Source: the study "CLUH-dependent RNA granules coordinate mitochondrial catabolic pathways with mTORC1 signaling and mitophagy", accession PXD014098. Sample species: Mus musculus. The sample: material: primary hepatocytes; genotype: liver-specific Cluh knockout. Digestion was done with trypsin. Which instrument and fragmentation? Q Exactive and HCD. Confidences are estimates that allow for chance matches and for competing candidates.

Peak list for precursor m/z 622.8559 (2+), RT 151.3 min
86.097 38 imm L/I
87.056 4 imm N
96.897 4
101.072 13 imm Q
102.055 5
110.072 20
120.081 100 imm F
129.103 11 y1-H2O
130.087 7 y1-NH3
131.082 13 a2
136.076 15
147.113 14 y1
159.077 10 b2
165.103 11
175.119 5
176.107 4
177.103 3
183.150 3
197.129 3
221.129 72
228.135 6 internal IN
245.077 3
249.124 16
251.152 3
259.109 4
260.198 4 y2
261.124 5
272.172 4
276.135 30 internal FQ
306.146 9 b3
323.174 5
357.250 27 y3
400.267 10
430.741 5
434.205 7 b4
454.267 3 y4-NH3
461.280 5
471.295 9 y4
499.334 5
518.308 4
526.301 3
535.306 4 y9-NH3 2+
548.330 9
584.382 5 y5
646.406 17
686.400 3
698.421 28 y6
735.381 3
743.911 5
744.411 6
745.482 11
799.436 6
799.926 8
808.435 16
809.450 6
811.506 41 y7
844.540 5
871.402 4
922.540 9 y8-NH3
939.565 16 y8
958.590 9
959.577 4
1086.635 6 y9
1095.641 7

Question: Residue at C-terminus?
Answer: Lysine, written K.

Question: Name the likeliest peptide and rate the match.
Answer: SAFQINLNPLK
Confidence: 99%
Runners-up: none in contention
Another precursor seems to contribute: TFEDYLHNVVFVPRK, 3+, precursor 622.00. Ions: b2 249.124, y3 400.267, y4 499.334, y5 646.406, y7 844.540, y8 958.590, y9 1095.641